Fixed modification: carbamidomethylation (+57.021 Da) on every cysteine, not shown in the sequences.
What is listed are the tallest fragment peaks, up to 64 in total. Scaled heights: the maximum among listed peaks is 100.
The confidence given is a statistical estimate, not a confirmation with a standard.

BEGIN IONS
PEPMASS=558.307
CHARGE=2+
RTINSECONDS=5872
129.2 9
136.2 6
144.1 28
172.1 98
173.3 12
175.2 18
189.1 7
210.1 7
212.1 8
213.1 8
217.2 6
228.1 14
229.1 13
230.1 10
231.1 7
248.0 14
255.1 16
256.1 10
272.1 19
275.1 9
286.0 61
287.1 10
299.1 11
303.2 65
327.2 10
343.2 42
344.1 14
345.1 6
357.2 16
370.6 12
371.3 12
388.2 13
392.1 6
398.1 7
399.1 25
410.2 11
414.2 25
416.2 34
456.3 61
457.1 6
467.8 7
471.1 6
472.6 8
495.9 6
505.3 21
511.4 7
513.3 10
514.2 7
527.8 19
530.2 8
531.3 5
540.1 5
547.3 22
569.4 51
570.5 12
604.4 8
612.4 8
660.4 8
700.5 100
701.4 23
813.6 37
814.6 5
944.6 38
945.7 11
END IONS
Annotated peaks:
| m/z | ion |
|---|---|
| 175.2 | y1 |
| 272.1 | y2 |
| 343.2 | y3 |
| 456.3 | y4 |
| 569.4 | y5 |
| 700.5 | y6 |
| 813.6 | y7 |
| 944.6 | y8 |
| 172.1 | b1 |
| 303.2 | b2 |
| 416.2 | b3 |
| 547.3 | b4 |
| 660.4 | b5 |
| 286.0 | b2-NH3 |
| 398.1 | b3-H2O |
| 399.1 | b3-NH3 |
| 530.2 | b4-NH3 |
| 144.1 | a1 |
| 275.1 | a2 |
| 388.2 | a3 |
| 457.1 | y4 13C |
| 570.5 | y5 13C |
| 701.4 | y6 13C |
| 814.6 | y7 13C |
| 945.7 | y8 13C |
Best hit: [Carbamyl]-QMIMILAPR (0.90)
Chemical formula: C48H86N14O12S2 | Intensity explained: 67% | Cleavages seen: 8 of 8 | Protein: Translation initiation factor IF-3 (infC, B7KV98) | Species: Methylorubrum extorquens

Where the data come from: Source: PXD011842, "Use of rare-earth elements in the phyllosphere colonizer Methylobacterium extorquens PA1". Sample from Methylorubrum extorquens PA1. Conditions of this sample: strain: PA1; material: bacterial cells. Enzymatic digestion was performed using trypsin. Spectra from Orbitrap Fusion, fragmentation method HCD. Fragment masses are of low resolution, good to about 0.5 m/z.